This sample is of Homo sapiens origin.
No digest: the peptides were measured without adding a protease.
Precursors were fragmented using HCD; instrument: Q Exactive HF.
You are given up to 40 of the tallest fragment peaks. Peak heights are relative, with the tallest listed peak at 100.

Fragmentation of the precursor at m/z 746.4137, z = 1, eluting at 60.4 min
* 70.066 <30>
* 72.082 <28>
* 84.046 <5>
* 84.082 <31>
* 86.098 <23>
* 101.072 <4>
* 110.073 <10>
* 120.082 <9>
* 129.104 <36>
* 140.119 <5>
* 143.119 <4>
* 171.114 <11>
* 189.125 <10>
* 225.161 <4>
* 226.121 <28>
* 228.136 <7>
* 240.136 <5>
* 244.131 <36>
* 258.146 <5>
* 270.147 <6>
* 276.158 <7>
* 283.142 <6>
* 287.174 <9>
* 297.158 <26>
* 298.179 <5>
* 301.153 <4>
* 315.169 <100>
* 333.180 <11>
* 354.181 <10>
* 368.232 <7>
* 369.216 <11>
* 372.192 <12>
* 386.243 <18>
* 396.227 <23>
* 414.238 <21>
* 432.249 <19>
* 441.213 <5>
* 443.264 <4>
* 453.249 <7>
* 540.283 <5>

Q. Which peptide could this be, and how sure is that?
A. GSVAVGSGL
Estimated probability: 99%

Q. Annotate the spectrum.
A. 72.08 imm V | 86.10 imm L/I | 171.11 y2-H2O | 189.13 y2 | 228.14 int. AVG | 244.13 b3 | 258.15 y3-H2O | 276.16 y3 | 287.17 a4 | 297.16 b4-H2O | 301.15 int. VGSG | 315.17 b4 | 333.18 y4 | 386.24 a5 | 396.23 b5-H2O | 414.24 b5 | 432.25 y5 | 453.25 b6-H2O | 540.28 b7-H2O

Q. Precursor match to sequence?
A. Computed m/z 746.4043, giving +12.6 ppm error.

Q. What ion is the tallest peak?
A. mz=315.169; ion=b4; description=the first 4 residues (GSVA), charge 1+